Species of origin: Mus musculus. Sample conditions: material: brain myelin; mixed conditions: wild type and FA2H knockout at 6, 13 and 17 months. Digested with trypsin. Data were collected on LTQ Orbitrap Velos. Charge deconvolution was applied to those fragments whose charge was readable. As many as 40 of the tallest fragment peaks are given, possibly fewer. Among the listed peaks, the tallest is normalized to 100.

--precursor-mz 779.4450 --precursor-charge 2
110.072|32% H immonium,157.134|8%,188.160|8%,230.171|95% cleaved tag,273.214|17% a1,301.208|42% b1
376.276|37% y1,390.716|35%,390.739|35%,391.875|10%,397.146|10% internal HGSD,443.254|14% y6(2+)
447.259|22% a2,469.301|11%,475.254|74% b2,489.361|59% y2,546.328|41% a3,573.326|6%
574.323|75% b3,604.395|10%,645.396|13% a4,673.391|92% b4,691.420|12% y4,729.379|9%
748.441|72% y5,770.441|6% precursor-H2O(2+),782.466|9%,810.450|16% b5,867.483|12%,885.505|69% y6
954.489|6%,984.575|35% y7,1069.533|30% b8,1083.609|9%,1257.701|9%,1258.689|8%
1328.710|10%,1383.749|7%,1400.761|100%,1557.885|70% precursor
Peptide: (+229.16)-AC(+71.04)VVHGSDLK(+229.16)
Reliability: high, 99%
Modified residues: a TMT 6/10/11-plex tag on the N-terminus, propionamide on C2 and a TMT 6/10/11-plex tag on K10; Elemental formula: C62[13C]8H118N16[15N]2O19S; Monoisotopic mass: 1556.8750 Da; Mass error: +0.3 ppm; Explained intensity: 76%; Stretches of unproven order: S7-D8